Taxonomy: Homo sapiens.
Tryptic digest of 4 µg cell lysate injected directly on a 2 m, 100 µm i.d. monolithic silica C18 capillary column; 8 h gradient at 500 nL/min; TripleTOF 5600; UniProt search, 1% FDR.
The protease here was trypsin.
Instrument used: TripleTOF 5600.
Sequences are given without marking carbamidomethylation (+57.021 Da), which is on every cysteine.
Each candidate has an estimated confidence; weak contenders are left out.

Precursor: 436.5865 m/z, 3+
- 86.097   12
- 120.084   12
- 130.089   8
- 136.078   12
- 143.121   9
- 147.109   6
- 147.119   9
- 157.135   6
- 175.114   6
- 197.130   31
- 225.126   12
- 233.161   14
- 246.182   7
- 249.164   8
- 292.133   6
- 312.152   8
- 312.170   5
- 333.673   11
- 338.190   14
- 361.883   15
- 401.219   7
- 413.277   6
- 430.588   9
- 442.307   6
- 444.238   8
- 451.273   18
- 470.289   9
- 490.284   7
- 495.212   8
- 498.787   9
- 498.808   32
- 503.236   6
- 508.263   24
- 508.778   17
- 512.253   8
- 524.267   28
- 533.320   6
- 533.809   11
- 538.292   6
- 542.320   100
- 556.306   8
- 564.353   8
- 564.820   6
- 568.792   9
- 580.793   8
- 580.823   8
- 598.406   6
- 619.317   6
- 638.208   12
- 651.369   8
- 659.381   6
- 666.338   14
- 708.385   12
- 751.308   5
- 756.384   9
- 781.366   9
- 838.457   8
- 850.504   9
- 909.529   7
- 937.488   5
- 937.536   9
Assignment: (-17.03)-QLSGNNIRPVVK - 99%
Modifications: cyclisation to pyroglutamate on the N-terminus
Monoisotopic mass: 1306.7357 Da
Error: +1.5 ppm
Intensity explained: 40%
Bond coverage: 7 of 11
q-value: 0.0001
From protein: Myoferlin (MYOF, Q9NZM1)
Location: 210-221
Protein's organism: Homo sapiens
Precursor neutral mass: 1306.738 Da
Residues whose order the peaks leave open: Q1-L2, N6-I7, P9-V10, V11-K12
Peak annotations:
m/z 246.182: y2
m/z 442.307: y4
m/z 598.406: y5
m/z 413.277: y7++
m/z 470.289: y8++
m/z 498.808: y9++
m/z 542.320: y10++
m/z 361.883: y10+++
m/z 225.126: b2
m/z 312.152: b3
m/z 130.089: y1-NH3
m/z 490.284: y9-NH3++
m/z 533.320: y10-H2O++
m/z 533.809: y10-NH3++
m/z 197.130: a2
m/z 430.588: p-H2O+++
m/z 86.097: imm L/I